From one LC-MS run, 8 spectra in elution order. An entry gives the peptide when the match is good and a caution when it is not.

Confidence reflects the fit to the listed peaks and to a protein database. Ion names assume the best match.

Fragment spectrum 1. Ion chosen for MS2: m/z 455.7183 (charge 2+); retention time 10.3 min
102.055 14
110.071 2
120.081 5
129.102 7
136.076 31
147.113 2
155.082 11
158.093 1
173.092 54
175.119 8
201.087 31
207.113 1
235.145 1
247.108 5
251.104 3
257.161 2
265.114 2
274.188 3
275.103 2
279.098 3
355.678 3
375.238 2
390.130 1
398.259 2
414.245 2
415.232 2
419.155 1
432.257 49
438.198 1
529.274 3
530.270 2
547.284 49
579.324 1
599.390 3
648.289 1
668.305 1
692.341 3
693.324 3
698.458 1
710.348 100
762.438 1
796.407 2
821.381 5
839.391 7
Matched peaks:
m/z 102.055: immonium E
m/z 136.076: immonium Y
m/z 158.093: y1-NH3
m/z 173.092: a2
m/z 175.119: y1
m/z 201.087: b2
m/z 251.104: int(YD-CO)
m/z 257.161: y2-NH3
m/z 274.188: y2
m/z 279.098: int(YD)
m/z 355.678: y6²⁺
m/z 375.238: y3
m/z 414.245: y4-H2O
m/z 415.232: y4-NH3
m/z 432.257: y4
m/z 529.274: y5-H2O
m/z 547.284: y5
m/z 692.341: y6-H2O
m/z 693.324: y6-NH3
m/z 710.348: y6
m/z 821.381: y7-H2O
m/z 839.391: y7
Match: AEYDGTVR
ID confidence: secure

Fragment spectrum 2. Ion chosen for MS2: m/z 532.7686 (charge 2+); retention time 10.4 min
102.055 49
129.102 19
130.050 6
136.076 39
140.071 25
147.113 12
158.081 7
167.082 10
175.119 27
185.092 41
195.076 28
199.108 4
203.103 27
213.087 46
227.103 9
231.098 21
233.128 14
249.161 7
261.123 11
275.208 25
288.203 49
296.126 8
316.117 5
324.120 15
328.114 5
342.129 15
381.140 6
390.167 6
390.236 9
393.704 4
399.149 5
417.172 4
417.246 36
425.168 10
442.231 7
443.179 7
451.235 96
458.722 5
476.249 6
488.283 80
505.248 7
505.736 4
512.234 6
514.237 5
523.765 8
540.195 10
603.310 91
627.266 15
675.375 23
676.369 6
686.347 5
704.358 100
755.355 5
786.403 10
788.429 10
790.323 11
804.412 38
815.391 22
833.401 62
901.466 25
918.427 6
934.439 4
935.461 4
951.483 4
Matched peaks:
m/z 102.055: immonium E
m/z 129.102: y1-H2O
m/z 136.076: immonium Y
m/z 147.113: y1
m/z 233.128: a2
m/z 261.123: b2
m/z 275.208: y2
m/z 390.167: b3
m/z 390.236: y3
m/z 393.704: y7-H2O²⁺
m/z 442.231: y8-H2O²⁺
m/z 451.235: y8²⁺
m/z 512.234: int(PEGID)
m/z 523.765: p-H2O²⁺
m/z 627.266: int(PEGIDD)
m/z 675.375: y6
m/z 786.403: y7-H2O
m/z 790.323: b7
m/z 804.412: y7
m/z 901.466: y8
m/z 918.427: b8
Match: YPEGIDDKK
ID confidence: secure
Probable co-eluting peptide: ETETDAEIR, 2+, precursor 532.25. Ions: y1 175.119, b2 231.098, y2 288.203, y3 417.246, y4 488.283, y5 603.310, y6 704.358, y7 833.401

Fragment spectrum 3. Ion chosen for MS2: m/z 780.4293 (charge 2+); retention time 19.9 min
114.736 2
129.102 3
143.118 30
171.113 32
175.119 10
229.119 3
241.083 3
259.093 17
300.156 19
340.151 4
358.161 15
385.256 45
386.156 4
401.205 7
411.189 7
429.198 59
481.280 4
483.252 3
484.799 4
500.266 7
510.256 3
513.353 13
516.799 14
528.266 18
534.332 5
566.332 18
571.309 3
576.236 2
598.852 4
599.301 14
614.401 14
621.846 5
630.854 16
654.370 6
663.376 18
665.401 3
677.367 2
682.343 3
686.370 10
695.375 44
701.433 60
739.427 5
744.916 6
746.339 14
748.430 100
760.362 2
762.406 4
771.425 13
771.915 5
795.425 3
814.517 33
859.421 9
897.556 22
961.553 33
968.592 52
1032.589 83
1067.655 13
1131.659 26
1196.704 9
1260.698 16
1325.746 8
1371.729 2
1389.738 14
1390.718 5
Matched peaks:
m/z 143.118: a2
m/z 171.113: b2
m/z 175.119: y1
m/z 229.119: int(VE)
m/z 241.083: int(EE-H2O)
m/z 259.093: int(EE)
m/z 300.156: b3
m/z 340.151: int(VEE-H2O)
m/z 358.161: int(VEE)
m/z 385.256: y3
m/z 401.205: a4
m/z 411.189: b4-H2O
m/z 429.198: b4
m/z 481.280: y8²⁺
m/z 484.799: y9-CH4SO²⁺
m/z 510.256: b5-H2O
m/z 513.353: y4
m/z 516.799: y9²⁺
m/z 528.266: b5
m/z 534.332: y10-CH4SO²⁺
m/z 566.332: y10²⁺
m/z 571.309: a6
m/z 598.852: y11-CH4SO²⁺
m/z 599.301: b6
m/z 614.401: y5
m/z 621.846: y11-H2O²⁺
m/z 630.854: y11²⁺
m/z 663.376: y12-CH4SO²⁺
m/z 682.343: b7-CH4SO
m/z 686.370: y12-H2O²⁺
m/z 695.375: y12²⁺
m/z 701.433: y6
m/z 744.916: y13²⁺
m/z 746.339: b7
m/z 748.430: p-CH4SO²⁺
m/z 771.425: p-H2O²⁺
m/z 771.915: p-NH3²⁺
m/z 795.425: b8-CH4SO
m/z 814.517: y7
m/z 859.421: b8
m/z 897.556: y8-CH4SO
m/z 961.553: y8
m/z 968.592: y9-CH4SO
m/z 1032.589: y9
m/z 1067.655: y10-CH4SO
m/z 1131.659: y10
m/z 1196.704: y11-CH4SO
m/z 1260.698: y11
m/z 1325.746: y12-CH4SO
m/z 1371.729: y12-H2O
m/z 1389.738: y12
Match: AVEEVAM(+15.99)ISTKPLR
ID confidence: secure

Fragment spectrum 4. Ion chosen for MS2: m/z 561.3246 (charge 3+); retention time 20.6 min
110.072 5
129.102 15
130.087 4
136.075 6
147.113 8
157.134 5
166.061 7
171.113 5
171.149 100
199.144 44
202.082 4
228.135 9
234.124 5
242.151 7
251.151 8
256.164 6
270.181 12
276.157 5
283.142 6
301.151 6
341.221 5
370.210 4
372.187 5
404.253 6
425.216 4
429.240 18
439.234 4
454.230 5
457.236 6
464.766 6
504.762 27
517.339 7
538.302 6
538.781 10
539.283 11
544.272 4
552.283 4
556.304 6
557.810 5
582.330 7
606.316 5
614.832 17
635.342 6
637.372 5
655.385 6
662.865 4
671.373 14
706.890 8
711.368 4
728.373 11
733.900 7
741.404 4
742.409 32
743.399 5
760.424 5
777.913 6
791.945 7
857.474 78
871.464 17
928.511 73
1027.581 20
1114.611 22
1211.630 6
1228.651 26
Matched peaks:
m/z 129.102: y1-H2O
m/z 130.087: y1-NH3
m/z 147.113: y1
m/z 171.113: int(VA)
m/z 171.149: a2
m/z 199.144: b2
m/z 202.082: int(NS)
m/z 228.135: int(IN)
m/z 242.151: int(VAA)
m/z 256.164: int(AAI)
m/z 270.181: b3
m/z 276.157: y2
m/z 283.142: int(APN)
m/z 301.151: int(NSV)
m/z 341.221: b4
m/z 370.210: int(AAIN)
m/z 372.187: int(NSVA)
m/z 404.253: y3
m/z 429.240: y7²⁺
m/z 454.230: int(PNEL)
m/z 517.339: y4
m/z 557.810: y10²⁺
m/z 606.316: y11-NH3²⁺
m/z 614.832: y11²⁺
m/z 637.372: b7-H2O
m/z 655.385: b7
m/z 662.865: y12-NH3²⁺
m/z 671.373: y12²⁺
m/z 706.890: y13²⁺
m/z 711.368: int(PNELKE)
m/z 733.900: y14-NH3²⁺
m/z 742.409: y14²⁺
m/z 743.399: y6-NH3
m/z 760.424: y6
m/z 791.945: y15²⁺
m/z 857.474: y7
m/z 928.511: y8
m/z 1027.581: y9
m/z 1114.611: y10
m/z 1211.630: y11-NH3
m/z 1228.651: y11
Match: VVAAINSVAPNELKEK
ID confidence: secure

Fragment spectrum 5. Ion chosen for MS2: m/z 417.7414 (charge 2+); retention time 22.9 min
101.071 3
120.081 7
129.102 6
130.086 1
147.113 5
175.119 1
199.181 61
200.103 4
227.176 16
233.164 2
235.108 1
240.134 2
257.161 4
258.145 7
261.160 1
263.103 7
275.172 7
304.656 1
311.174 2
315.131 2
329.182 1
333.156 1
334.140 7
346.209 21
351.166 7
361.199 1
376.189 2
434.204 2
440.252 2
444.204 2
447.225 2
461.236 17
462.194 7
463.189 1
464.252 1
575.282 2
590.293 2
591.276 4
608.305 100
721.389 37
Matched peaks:
m/z 101.071: immonium Q
m/z 120.081: immonium F
m/z 129.102: y1-H2O
m/z 130.086: y1-NH3
m/z 147.113: y1
m/z 199.181: a2
m/z 200.103: int(AQ)
m/z 227.176: b2
m/z 233.164: int(LF-CO)
m/z 235.108: int(FD-CO)
m/z 257.161: y2-H2O
m/z 258.145: y2-NH3
m/z 261.160: int(LF)
m/z 263.103: int(FD)
m/z 275.172: y2
m/z 304.656: y5²⁺
m/z 315.131: int(DAQ)
m/z 329.182: y3-NH3
m/z 334.140: int(FDA)
m/z 346.209: y3
m/z 361.199: y6²⁺
m/z 376.189: int(LFD)
m/z 447.225: int(LFDA)
m/z 461.236: y4
m/z 590.293: y5-H2O
m/z 591.276: y5-NH3
m/z 608.305: y5
m/z 721.389: y6
Match: LLFDAQK
ID confidence: secure

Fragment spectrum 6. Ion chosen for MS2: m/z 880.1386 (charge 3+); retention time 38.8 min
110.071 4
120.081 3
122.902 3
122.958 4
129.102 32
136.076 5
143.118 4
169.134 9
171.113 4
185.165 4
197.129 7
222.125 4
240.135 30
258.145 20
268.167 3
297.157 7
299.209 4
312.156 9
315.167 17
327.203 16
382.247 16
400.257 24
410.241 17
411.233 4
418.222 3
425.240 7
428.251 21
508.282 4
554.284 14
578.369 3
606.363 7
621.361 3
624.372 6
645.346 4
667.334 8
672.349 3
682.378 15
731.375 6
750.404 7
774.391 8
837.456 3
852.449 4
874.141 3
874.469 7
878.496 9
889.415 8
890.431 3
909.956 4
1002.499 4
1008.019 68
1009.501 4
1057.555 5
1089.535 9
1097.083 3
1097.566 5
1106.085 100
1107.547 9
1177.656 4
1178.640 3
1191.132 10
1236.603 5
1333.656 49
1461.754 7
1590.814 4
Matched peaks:
m/z 120.081: immonium F
m/z 143.118: int(GI-CO)
m/z 169.134: int(PV-CO)
m/z 171.113: int(GI)
m/z 197.129: int(PV)
m/z 240.135: b2-H2O
m/z 258.145: b2
m/z 268.167: int(GIP)
m/z 297.157: b3-H2O
m/z 299.209: int(KGI)
m/z 312.156: int(PVD)
m/z 315.167: b3
m/z 400.257: a4
m/z 410.241: b4-H2O
m/z 418.222: y3
m/z 425.240: int(PVDL)
m/z 428.251: b4
m/z 508.282: b5-NH3
m/z 554.284: int(PVDLE)
m/z 606.363: b6-H2O
m/z 621.361: int(PVPVDL)
m/z 624.372: b6
m/z 645.346: y5
m/z 667.334: y11²⁺
m/z 682.378: int(PVDLEK)
m/z 731.375: y12²⁺
m/z 774.391: y6
m/z 852.449: y14²⁺
m/z 874.141: p-H2O³⁺
m/z 874.469: p-NH3³⁺
m/z 889.415: y7
m/z 909.956: y15²⁺
m/z 1002.499: y8
m/z 1008.019: y17²⁺
m/z 1057.555: y18²⁺
m/z 1089.535: y9
m/z 1097.083: y19-H2O²⁺
m/z 1097.566: y19-NH3²⁺
m/z 1106.085: y19²⁺
m/z 1177.656: b11
m/z 1191.132: y21²⁺
m/z 1236.603: y10
m/z 1333.656: y11
m/z 1461.754: y12
Match: EKGIPVPVDLEKPFSIDENLWGR
ID confidence: secure

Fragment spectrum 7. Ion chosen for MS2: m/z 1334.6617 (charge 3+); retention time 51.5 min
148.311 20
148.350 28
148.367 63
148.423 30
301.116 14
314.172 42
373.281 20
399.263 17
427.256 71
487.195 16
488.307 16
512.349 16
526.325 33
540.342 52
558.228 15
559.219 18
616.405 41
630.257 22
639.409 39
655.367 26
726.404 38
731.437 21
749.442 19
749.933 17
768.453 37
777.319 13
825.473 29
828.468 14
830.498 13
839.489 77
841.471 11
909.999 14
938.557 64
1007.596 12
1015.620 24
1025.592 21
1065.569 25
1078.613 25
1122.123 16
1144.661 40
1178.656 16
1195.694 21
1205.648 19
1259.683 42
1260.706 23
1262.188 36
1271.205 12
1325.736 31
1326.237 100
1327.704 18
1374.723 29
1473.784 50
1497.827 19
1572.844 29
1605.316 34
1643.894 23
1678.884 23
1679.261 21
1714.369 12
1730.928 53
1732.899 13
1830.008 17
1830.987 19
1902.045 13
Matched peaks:
m/z 301.116: b3
m/z 399.263: y7-H2O²⁺
m/z 487.195: b5-H2O
m/z 558.228: b6-H2O
m/z 559.219: b6-NH3
m/z 630.257: b7-NH3
m/z 749.442: y13²⁺
m/z 777.319: b8-NH3
m/z 828.468: y15²⁺
m/z 909.999: y16²⁺
Match: EGNFGAAFGNVDENMLEGFALYGTPEEVVEKVKALEK
ID confidence: uncertain
Probable co-eluting peptide: LAEIIVEAVSAVVDDEGKVDKDLIK, 2+, precursor 1334.74. Ions: b3 314.172, y3 373.281, b4 427.256, y4 488.307, b5 540.342, y5 616.405, b6 639.409, y6 731.437, b7 768.453, y7 830.498, b8 839.489, b9 938.557, y9 1015.620, b10 1025.592, y10 1144.661, b12 1195.694, y11 1259.683, y12 1374.723, y13 1473.784, y15 1643.894, y16 1730.928

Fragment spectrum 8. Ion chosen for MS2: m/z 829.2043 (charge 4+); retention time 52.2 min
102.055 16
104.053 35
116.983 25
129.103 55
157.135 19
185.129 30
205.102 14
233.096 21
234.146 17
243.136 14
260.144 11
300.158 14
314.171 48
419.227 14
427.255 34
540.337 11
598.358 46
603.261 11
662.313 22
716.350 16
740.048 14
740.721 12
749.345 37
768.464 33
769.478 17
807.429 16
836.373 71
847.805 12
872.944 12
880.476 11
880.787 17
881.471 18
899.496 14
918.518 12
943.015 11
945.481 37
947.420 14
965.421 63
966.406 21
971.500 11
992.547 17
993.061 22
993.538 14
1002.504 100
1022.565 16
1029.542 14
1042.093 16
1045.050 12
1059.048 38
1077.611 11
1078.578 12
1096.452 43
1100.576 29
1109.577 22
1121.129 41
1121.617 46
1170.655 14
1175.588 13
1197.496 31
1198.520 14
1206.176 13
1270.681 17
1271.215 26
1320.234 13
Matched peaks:
m/z 102.055: immonium E
m/z 104.053: immonium M
m/z 129.103: y1-H2O
m/z 598.358: y6
m/z 768.464: y8
m/z 899.496: y9
m/z 1022.565: b21²⁺
m/z 1270.681: y12
Match: IKPEIAVIGPESPLGVGASDLLEEMGIPTVGPK
ID confidence: uncertain
Probable co-eluting peptide: KMPMDIISLEVERAFENITMESSNENASK, 4+, precursor 829.15. Ions: y2 234.146, b2 260.144, y4 419.227, b5 603.261, y6 662.313, b6 716.350, y7 749.345, y8 836.373, y9 965.421

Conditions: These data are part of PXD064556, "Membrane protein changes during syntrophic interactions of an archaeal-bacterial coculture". Species listed for the study: Nitratidesulfovibrio vulgaris str. Hildenborough and Methanococcus maripaludis S2. The enzyme used for digestion was trypsin. The instrument in this experiment was Orbitrap Exploris 480; ions were fragmented by HCD.